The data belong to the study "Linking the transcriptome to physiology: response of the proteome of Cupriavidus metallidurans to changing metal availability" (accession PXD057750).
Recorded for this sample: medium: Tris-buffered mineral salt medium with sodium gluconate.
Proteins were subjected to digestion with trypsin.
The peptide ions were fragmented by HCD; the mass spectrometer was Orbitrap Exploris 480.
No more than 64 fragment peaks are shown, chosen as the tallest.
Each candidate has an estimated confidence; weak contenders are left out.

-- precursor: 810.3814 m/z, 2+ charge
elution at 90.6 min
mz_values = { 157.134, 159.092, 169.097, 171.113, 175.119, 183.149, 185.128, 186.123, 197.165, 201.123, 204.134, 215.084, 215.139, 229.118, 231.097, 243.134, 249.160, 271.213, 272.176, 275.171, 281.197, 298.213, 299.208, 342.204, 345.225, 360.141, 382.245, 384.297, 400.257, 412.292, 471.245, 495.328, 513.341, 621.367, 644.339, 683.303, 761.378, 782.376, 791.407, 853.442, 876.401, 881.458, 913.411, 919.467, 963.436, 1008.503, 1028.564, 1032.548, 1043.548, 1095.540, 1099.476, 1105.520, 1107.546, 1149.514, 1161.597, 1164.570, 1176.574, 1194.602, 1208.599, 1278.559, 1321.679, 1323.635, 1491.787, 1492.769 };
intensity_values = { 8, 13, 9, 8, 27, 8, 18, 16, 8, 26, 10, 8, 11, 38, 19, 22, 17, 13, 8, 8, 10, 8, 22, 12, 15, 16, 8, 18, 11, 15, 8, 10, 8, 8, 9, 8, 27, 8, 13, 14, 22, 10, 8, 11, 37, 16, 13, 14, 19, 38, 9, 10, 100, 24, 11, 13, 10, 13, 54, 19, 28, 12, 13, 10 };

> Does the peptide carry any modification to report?
Yes. Present: deamidation on N7.

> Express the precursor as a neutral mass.
1618.748 Da; that is (m/z − 1.00728) times 2.

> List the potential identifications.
{"DLIEWSN[Deamidated]GGEETIR": "confident"}

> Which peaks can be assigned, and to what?
* 229.12 = b_2
* 963.44 = y_9
* 761.38 = y_7
* 175.12 = y_1
* 201.12 = a_2
* 1149.51 = y_10
* 876.40 = y_8
* 1278.56 = y_11
* 360.14 = int. EET
* 159.09 = imm(W)
* 342.20 = b_3
* 471.25 = b_4

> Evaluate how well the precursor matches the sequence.
With a calculated m/z of 810.3810, the error comes to +0.5 ppm.

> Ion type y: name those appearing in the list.
y1, y7, y8, y9, y10 and y11.

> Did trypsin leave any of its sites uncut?
None present.

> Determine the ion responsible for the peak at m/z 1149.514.
The peak at m/z 1149.514 comes from y_10, that is, the last 10 residues (WSNGGEETIR), charge 1+.